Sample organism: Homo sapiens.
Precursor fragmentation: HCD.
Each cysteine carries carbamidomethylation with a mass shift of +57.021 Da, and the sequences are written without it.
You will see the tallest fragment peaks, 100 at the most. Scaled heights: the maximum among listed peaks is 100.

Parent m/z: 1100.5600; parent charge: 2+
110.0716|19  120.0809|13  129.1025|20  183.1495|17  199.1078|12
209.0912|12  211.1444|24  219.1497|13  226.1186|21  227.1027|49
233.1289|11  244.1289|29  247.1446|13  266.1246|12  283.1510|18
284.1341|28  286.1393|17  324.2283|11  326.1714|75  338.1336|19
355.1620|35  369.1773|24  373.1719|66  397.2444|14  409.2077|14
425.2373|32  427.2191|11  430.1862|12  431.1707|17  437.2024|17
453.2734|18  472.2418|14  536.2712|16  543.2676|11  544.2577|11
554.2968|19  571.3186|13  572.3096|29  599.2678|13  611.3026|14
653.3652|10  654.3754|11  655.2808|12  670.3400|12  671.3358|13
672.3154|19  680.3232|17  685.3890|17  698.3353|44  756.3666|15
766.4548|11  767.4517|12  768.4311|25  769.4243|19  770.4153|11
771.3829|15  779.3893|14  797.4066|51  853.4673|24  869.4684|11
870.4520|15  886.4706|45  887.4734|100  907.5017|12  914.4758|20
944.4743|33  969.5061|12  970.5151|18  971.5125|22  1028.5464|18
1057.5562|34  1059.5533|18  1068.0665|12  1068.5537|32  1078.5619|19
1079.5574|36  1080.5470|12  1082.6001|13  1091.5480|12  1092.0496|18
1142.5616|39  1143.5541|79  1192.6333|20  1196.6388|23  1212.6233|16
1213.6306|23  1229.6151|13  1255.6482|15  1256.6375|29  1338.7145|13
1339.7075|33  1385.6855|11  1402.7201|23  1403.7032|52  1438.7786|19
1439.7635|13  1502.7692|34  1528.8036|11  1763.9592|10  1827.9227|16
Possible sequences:
1) DKEPEVVFIGDSLVQLM[Oxidation]HQ (confidence 90%)
Molecular formula: C97H154N24O32S
Theoretical neutral mass: 2199.0882 Da
Source protein: Platelet-activating factor acetylhydrolase IB subunit alpha1 (PAFAH1B3, Q15102)
Protein's organism: Homo sapiens
Residues the ladder does not order: D1-K2, P4-E5, G10-D11, S12-L13, H18-Q19
Peak labels: y10 (1143.55) | int(PEV) (326.17) | b3 (373.17) | y12 (1403.70) | b7 (797.41) | b2-17 (227.10) | b6 (698.34) | y10-64 (1079.56) | b3-18 (355.16) | b9 (1057.56) | y13 (1502.77) | b8 (944.47) | y12-64 (1339.71) | int(PEVV) (425.24) | precursor-64^2 (1068.55) | y11 (1256.64) | int(PEVVF) (572.31) | b2 (244.13) | y2 (284.13) | y8 (971.51) | b2-18 (226.12) | y11-64 (1192.63) | y16^2 (914.48) | y13-64 (1438.78) | imm. H (110.07) | y5 (672.32) | precursor-17^2 (1092.05) | b6-18 (680.32) | int(PEVVFI) (685.39) | y3 (431.17) | int(IGD) (286.14) | y16 (1827.92) | y6 (771.38) | b7-18 (779.39) | imm. F (120.08) | b11 (1229.62) | b5 (599.27) | a6 (670.34) | y2-18 (266.12) | y5-17 (655.28) | y8-64 (907.50) | precursor-18^2 (1091.55) | b14 (1528.80) | y4 (544.26) | y12-18 (1385.69)